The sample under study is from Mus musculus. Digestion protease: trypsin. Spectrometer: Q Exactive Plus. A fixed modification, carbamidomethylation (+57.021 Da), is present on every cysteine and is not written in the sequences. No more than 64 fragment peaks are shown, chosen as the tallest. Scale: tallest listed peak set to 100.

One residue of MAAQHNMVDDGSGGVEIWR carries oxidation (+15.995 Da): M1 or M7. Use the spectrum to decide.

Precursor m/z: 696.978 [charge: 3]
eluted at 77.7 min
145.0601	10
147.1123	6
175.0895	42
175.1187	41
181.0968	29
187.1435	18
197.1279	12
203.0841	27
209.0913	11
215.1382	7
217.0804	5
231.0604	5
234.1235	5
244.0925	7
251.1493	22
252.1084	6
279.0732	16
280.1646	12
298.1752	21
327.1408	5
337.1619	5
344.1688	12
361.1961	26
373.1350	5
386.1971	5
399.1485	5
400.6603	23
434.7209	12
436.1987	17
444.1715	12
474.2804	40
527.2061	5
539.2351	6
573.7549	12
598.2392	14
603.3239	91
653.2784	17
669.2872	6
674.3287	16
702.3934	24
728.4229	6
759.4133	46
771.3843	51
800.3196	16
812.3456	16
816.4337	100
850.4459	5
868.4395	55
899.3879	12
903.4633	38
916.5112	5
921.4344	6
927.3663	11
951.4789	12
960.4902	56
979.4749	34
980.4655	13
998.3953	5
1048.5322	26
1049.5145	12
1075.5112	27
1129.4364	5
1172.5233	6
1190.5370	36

For b2 at 203.0841, b5 at 539.2351 and b6 at 653.2784, M7 gives a match and placement on M1 gives none. M7 bears the modification, and the peptide is MAAQHNM[+15.9949]VDDGSGGVEIWR.

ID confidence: secure
Fragment annotation:
175.12,y1
361.20,y2
474.28,y3
603.32,y4
702.39,y5
759.41,y6
816.43,y7
903.46,y8
960.49,y9
1075.51,y10
1190.54,y11
203.08,b2
539.24,b5
653.28,b6
327.14,b6²⁺
800.32,b7
400.66,b7²⁺
899.39,b8
1129.44,b10
344.17,y2-NH3
1172.52,y11-H2O
175.09,a2
145.06,int. GS
231.06,int. DD
252.11,int. HN
337.16,int. AQH